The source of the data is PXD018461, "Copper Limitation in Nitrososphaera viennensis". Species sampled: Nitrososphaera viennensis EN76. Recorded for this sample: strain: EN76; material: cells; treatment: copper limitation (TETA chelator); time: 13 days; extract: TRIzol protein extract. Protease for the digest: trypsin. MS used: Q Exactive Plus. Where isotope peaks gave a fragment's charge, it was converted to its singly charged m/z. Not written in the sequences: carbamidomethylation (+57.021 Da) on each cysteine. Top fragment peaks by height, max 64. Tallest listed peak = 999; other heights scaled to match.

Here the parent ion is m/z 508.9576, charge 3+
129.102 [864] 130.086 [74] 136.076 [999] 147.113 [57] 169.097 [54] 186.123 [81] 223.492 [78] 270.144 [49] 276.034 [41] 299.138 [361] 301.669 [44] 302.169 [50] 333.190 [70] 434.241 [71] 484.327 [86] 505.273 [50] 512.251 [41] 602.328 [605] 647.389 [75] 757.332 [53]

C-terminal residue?
Residue: lysine (K).

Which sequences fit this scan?
YYKGIGKLPATWK, probability 99%

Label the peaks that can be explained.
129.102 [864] [y1-H2O+] 130.086 [74] [y1-NH3+] 136.076 [999] [Imm-Y] 147.113 [57] [y1+] 169.097 [54] [internal-PA] 186.123 [81] [internal-KG] 223.492 [78] [?] 270.144 [49] [internal-PAT] 276.034 [41] [?] 299.138 [361] [a2+] 301.669 [44] [y5++] 302.169 [50] [?] 333.190 [70] [y2+] 434.241 [71] [y3+] 484.327 [86] [?] 505.273 [50] [y4+] 512.251 [41] [b4+] 602.328 [605] [y5+] 647.389 [75] [?] 757.332 [53] [?]